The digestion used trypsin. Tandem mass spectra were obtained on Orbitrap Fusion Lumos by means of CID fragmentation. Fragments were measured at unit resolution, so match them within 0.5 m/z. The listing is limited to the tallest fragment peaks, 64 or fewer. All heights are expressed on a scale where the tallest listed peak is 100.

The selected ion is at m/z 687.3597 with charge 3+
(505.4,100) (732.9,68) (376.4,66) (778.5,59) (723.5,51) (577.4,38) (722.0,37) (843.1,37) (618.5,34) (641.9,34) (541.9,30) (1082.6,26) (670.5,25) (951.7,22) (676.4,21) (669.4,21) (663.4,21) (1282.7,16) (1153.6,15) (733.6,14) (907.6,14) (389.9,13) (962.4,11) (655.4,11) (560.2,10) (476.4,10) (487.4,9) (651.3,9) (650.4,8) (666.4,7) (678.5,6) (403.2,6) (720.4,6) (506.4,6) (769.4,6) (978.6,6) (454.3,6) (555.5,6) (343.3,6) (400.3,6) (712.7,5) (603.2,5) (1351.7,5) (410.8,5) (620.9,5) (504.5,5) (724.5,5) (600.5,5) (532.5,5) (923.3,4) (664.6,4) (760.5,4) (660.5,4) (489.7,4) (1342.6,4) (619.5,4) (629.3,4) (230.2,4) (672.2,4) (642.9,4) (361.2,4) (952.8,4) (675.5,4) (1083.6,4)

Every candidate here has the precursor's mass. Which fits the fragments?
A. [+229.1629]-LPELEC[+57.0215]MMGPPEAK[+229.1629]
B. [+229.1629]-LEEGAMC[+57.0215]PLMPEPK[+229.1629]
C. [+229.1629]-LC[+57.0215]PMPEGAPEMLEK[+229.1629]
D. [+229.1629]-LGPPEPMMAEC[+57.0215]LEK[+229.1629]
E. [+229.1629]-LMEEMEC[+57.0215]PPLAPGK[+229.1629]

[+229.1629]-LGPPEPMMAEC[+57.0215]LEK[+229.1629], option D. The number of matched b and y ions is 2 for A, 4 for B, 5 for C, 20 for D and 5 for E.

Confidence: 0.99
Fragment annotation: y1 (376.4), y2 (505.4), y3 (618.5), y4 (778.5), y4++ (389.9), y5 (907.6), y5++ (454.3), y6 (978.6), y7++ (555.5), y8++ (620.9), y9++ (669.4), b1 (343.3), b2 (400.3), b5 (723.5), b7 (951.7), b7++ (476.4), b8 (1082.6), b8++ (541.9), b9 (1153.6), b9++ (577.4), b10 (1282.7), b10++ (641.9), b11++ (722.0), b13++ (843.1), y2-H2O (487.4), y3-H2O (600.5), y4-H2O (760.5), y9-H2O++ (660.5), y2 isotope (506.4), y3 isotope (619.5), b5 isotope (724.5), b7 isotope (952.8), b8 isotope (1083.6)